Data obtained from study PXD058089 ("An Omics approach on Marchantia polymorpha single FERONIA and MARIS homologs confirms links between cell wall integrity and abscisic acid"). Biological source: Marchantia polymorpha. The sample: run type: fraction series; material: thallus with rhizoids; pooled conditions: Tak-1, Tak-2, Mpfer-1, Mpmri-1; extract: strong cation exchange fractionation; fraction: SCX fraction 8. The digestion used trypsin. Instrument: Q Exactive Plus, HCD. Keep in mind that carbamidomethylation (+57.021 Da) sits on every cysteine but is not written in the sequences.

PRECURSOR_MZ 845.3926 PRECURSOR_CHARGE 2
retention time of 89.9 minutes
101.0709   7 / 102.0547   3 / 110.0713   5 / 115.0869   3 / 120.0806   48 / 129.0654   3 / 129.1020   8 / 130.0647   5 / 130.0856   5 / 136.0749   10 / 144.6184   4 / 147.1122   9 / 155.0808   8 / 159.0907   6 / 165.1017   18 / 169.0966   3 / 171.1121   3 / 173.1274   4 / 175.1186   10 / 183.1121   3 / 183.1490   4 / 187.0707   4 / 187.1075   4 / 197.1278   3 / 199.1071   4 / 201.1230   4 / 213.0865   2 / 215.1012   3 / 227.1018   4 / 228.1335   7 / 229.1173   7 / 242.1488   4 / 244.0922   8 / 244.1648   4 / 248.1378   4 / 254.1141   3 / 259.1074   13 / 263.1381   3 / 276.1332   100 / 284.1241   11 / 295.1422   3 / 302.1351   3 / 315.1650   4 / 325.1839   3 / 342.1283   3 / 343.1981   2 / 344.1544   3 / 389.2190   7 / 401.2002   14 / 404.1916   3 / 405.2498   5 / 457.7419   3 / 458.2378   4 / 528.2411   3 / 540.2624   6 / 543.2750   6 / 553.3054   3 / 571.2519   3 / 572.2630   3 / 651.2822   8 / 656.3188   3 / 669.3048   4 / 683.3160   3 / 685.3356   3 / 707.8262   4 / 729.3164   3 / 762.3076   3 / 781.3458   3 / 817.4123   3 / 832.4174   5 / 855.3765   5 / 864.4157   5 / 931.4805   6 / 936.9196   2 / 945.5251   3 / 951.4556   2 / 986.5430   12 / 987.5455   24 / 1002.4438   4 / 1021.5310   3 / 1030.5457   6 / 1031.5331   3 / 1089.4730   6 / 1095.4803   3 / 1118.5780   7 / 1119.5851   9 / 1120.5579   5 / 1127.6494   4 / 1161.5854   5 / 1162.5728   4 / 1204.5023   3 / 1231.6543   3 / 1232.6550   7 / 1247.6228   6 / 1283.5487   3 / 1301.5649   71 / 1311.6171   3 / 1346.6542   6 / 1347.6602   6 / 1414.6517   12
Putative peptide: FQIPDSFWEYTEK
Estimated probability: 99%
Elemental formula: C81H108N16O24; Theoretical neutral mass: 1688.7722 Da; Error: -0.9 ppm; Cleavages seen: 10 of 12; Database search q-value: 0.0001; Protein match: MaoC-like domain-containing protein (Mp_6g12050, A0AAF6BR42); Position in protein: 15-27; Organism: Marchantia polymorpha; Observed mass: 1688.771 Da; Order not fixed by the main ion series: F1-Q2, Y10-T11
Fragment matches: 147.1122 (y1); 540.2624 (y4); 669.3048 (y5); 855.3765 (y6); 1002.4438 (y7); 1089.4730 (y8); 1204.5023 (y9); 1301.5649 (y10); 651.2822 (y10²⁺); 707.8262 (y11²⁺); 276.1332 (b2); 389.2190 (b3); 1414.6517 (b11); 129.1020 (y1-H2O); 130.0856 (y1-NH3); 1283.5487 (y10-H2O); 259.1074 (b2-NH3); 248.1378 (a2); 213.0865 (int. PD); 242.1488 (int. QI); 762.3076 (int. PDSFWE); 101.0709 (Q immonium); 102.0547 (E immonium); 120.0806 (F immonium); 136.0749 (Y immonium); 159.0907 (W immonium)